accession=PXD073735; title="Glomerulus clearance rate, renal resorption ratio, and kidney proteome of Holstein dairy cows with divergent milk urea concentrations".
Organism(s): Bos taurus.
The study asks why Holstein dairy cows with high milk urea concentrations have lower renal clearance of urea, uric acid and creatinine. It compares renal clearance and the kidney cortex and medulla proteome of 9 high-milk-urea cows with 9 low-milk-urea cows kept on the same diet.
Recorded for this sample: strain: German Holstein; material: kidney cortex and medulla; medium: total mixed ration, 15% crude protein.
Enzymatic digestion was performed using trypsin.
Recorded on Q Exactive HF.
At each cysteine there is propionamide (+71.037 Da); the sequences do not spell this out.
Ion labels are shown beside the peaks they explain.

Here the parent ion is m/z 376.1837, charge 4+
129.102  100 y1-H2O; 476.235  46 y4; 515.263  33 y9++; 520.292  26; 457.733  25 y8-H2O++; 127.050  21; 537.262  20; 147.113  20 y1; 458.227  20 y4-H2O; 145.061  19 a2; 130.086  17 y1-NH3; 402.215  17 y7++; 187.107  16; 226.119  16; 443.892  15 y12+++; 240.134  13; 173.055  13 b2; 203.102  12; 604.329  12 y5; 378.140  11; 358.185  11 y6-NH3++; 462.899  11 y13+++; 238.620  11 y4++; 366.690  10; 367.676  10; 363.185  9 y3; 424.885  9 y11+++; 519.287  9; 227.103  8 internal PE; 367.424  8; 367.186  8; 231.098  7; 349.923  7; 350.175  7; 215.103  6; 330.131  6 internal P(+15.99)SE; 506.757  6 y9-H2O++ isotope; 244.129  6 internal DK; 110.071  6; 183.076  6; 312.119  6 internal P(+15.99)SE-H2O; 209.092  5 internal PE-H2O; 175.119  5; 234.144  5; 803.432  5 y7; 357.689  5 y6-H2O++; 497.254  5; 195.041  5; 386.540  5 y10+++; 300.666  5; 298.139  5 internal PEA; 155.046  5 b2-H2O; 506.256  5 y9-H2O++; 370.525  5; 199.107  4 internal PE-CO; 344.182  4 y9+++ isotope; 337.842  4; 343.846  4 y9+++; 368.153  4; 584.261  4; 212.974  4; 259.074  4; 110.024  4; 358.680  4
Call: DGGDKPEAQKP(+15.99)SEK [probable, 90%]
Modifications: oxidation on P11
Error: +0.1 ppm
Share of listed intensity explained: 63%
Backbone bonds with an ion: 10 of 13
Protein's organism: Bos taurus
Measured neutral mass: 1500.706 Da
Stretches of unproven order: P6-E7, A8-Q9, S12-E13